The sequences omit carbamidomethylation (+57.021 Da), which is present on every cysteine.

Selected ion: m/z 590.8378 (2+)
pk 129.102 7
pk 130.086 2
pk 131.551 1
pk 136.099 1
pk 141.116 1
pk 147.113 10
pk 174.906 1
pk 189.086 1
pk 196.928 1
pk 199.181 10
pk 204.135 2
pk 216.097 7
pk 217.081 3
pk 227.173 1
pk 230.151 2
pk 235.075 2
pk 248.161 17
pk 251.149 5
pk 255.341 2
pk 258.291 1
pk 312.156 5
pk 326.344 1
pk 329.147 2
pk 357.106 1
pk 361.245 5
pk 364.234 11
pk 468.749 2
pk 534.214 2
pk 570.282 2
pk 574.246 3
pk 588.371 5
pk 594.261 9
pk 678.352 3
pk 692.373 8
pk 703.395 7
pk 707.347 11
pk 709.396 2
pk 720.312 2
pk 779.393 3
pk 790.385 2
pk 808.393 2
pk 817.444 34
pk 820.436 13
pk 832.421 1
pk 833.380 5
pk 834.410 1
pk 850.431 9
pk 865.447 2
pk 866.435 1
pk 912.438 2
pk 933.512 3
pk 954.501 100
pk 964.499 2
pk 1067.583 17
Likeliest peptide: LLHNDVQITK, 99%
Mods: none
Chemical formula: C52H89N15O16
Precursor mass error: -0.1 ppm
Explained intensity: 74%
Cleavages seen: 9 of 9
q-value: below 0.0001
Interpreted peaks:
pk 129.102 7 = y1-H2O
pk 130.086 2 = y1-NH3
pk 131.551 1 = unassigned
pk 136.099 1 = unassigned
pk 141.116 1 = unassigned
pk 147.113 10 = y1
pk 174.906 1 = unassigned
pk 189.086 1 = unassigned
pk 196.928 1 = unassigned
pk 199.181 10 = a2
pk 204.135 2 = unassigned
pk 216.097 7 = unassigned
pk 217.081 3 = unassigned
pk 227.173 1 = b2
pk 230.151 2 = y2-H2O
pk 235.075 2 = unassigned
pk 248.161 17 = y2
pk 251.149 5 = int(LH)
pk 255.341 2 = unassigned
pk 258.291 1 = unassigned
pk 312.156 5 = unassigned
pk 326.344 1 = unassigned
pk 329.147 2 = int(NDV)
pk 357.106 1 = unassigned
pk 361.245 5 = y3
pk 364.234 11 = b3
pk 468.749 2 = y8-H2O²⁺
pk 534.214 2 = unassigned
pk 570.282 2 = unassigned
pk 574.246 3 = unassigned
pk 588.371 5 = y5
pk 594.261 9 = unassigned
pk 678.352 3 = unassigned
pk 692.373 8 = b6
pk 703.395 7 = y6
pk 707.347 11 = unassigned
pk 709.396 2 = unassigned
pk 720.312 2 = unassigned
pk 779.393 3 = unassigned
pk 790.385 2 = unassigned
pk 808.393 2 = unassigned
pk 817.444 34 = y7
pk 820.436 13 = b7
pk 832.421 1 = unassigned
pk 833.380 5 = unassigned
pk 834.410 1 = unassigned
pk 850.431 9 = unassigned
pk 865.447 2 = unassigned
pk 866.435 1 = unassigned
pk 912.438 2 = unassigned
pk 933.512 3 = b8
pk 954.501 100 = y8
pk 964.499 2 = unassigned
pk 1067.583 17 = y9

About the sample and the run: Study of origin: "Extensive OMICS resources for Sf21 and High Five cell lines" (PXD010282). Species listed for the study: Spodoptera frugiperda and Trichoplusia ni. Cleaved with trypsin. The software merged each recognised isotope cluster into one peak at charge 1.